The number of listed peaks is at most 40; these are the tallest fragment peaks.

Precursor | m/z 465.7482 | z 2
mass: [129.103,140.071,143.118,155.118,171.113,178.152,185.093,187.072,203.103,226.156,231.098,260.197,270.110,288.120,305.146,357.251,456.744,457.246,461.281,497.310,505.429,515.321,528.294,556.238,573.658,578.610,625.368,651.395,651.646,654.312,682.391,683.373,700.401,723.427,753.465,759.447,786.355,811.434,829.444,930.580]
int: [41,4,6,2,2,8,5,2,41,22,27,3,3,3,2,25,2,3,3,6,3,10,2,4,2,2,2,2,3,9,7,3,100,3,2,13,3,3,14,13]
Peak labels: y_2 (260.20) | y_3 (357.25) | y_5 (515.32) | y_7 (700.40) | y_8 (829.44) | b_2 (231.10) | b_3 (288.12) | y_5-H2O (497.31) | y_6-H2O (625.37) | y_7-H2O (682.39) | y_7-NH3 (683.37) | y_8-H2O (811.43) | b_3-H2O (270.11) | b_6-H2O (556.24) | a_2 (203.10) | p-H2O++ (456.74) | int. EG (187.07) | int. PK (226.16)
First choice: TEGQGTPKL
Confidence: 99%
Modifications: none
Monoisotopic mass: 929.4818 Da
Error: +0.0 ppm
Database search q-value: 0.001

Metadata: Sample: Homo sapiens. A protease was not used on the sample before the peptides were measured. Instrument | Q Exactive HF.